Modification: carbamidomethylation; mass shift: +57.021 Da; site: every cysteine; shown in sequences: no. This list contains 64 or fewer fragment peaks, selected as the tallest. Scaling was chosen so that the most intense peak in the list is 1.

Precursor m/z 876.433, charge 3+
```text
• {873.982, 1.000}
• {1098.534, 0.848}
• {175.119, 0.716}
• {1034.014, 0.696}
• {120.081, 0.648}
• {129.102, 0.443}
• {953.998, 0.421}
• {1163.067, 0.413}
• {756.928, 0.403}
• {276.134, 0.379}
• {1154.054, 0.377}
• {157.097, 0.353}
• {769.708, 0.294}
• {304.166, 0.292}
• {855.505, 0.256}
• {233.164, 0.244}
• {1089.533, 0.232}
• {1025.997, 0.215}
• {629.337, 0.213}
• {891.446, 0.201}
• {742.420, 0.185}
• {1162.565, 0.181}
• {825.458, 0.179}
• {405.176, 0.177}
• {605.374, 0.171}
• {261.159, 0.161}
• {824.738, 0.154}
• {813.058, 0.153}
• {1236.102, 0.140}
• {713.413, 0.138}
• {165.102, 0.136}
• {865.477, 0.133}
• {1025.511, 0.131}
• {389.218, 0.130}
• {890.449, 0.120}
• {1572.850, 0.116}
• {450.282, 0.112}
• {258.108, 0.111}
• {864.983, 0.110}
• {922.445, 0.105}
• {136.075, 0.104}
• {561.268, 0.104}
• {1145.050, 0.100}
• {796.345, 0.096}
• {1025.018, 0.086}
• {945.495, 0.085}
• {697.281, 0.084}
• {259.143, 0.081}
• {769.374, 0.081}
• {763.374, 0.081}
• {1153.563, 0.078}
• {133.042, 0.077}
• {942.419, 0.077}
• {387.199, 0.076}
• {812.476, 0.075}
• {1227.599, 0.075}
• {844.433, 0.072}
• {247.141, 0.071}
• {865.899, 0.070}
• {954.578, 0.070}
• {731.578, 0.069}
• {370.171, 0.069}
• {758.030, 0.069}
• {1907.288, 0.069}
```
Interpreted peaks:
175.119,y1 +R
387.199,y3 +PD
629.337,y6 +GGK
742.420,y7 +I
855.505,y8 +L
954.578,y9 +V
605.374,y11++ +RV
713.413,y13++ +TD
756.928,y14++ +S
825.458,y15++ +H
873.982,y16++ +P
953.998,y17++ +C
1034.014,y18++ +C
1098.534,y19++ +E
1162.565,y20++ +Q
1236.102,y21++ +F
157.097,b1 +(carb)-L
304.166,b2 +F
561.268,b4 +QE
370.171,y3-NH3
864.983,y16-H2O++
865.477,y16-NH3++
1025.018,y18-H2O++
1025.511,y18-NH3++
1089.533,y19-H2O++
1153.563,y20-H2O++
1154.054,y20-NH3++
129.102,a1
258.108,QE internal
276.134,FQ internal
405.176,FQE internal
120.081,Imm-F
133.042,Imm-C(cam)
1163.067,y20++ isotope
Call: (carb)-LFQECCPHSTDRVVLIGGKPDR
Confidence in the match: secure, 99%
Modified residues: carbamylation on the N-terminus
Calculated mass: 2626.2744 Da
Share of listed intensity explained: 74%
Bonds covered: 16 of 21
Source protein: Heterogeneous nuclear ribonucleoprotein K (HNRNPK, P61978)
Position in protein: 180-201
Species: Homo sapiens
Residues the ladder does not order: T10-D11, R12-V13, G17-K19, P20-D21

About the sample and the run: The sample was obtained from Homo sapiens. Sample conditions: clinical group: histologically normal; time: fetal; material: ovary; extract: basic reversed-phase peptide fractionation; method: basic reversed-phase fractionation, LTQ Orbitrap Elite; fraction: 18. The proteins were cleaved with trypsin. MS/MS fragmentation: HCD.